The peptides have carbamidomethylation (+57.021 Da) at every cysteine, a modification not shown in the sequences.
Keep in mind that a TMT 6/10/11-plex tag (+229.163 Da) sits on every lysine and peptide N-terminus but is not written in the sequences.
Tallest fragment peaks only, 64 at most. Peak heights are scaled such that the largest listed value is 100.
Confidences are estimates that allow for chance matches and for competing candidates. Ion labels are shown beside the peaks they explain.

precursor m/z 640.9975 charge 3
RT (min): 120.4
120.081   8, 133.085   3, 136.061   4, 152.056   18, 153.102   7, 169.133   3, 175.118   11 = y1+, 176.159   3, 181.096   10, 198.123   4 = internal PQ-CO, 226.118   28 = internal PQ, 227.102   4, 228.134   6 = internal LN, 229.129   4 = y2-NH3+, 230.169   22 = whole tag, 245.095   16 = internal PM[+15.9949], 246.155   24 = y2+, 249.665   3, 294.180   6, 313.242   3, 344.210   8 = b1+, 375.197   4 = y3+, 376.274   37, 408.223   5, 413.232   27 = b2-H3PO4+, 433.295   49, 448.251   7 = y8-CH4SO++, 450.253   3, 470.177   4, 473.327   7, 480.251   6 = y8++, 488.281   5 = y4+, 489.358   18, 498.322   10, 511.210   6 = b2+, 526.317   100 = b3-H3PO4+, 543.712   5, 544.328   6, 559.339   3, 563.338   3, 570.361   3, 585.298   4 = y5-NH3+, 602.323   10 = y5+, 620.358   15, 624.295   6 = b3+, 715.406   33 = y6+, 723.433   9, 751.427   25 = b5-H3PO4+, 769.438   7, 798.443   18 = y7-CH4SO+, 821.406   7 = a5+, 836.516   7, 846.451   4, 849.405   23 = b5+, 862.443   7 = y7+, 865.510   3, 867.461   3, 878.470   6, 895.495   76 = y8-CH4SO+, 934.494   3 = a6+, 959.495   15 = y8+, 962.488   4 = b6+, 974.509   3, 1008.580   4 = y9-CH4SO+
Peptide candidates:
1. NS[+79.9663]LPQIPM[+15.9949]LNLEAR - 99%
Share of listed intensity explained: 65%
Bonds covered: 12 of 13
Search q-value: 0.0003
Source protein: Protein-tyrosine kinase 2-beta (PTK2B, Q14289)
Taxon: Homo sapiens
Measured neutral mass: 1919.971 Da
Order not fixed by the main ion series: P4-Q5

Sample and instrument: Sample organism: Homo sapiens. The study compares the proteome and phosphoproteome of the K562 chronic myeloid leukemia cell line with an imatinib-resistant derivative (ImR), cultured with or without imatinib, to find mediators of tyrosine kinase inhibitor resistance. Further TMT plexes compare ImR cells with LIN28A shRNA knockdown against scrambled control, and K562 cells overexpressing LIN28A against empty vector. Each run is a high-pH fraction of one multiplexed TMT-11plex pool, so conditions are mixed within each run. The sample: material: cells; medium: IMDM with GlutaMAX and 10% fetal bovine serum; extract: pSer/pThr phosphopeptides (Ti4+-IMAC). The protease used was trypsin. MS/MS on Q Exactive Plus, fragmentation by HCD.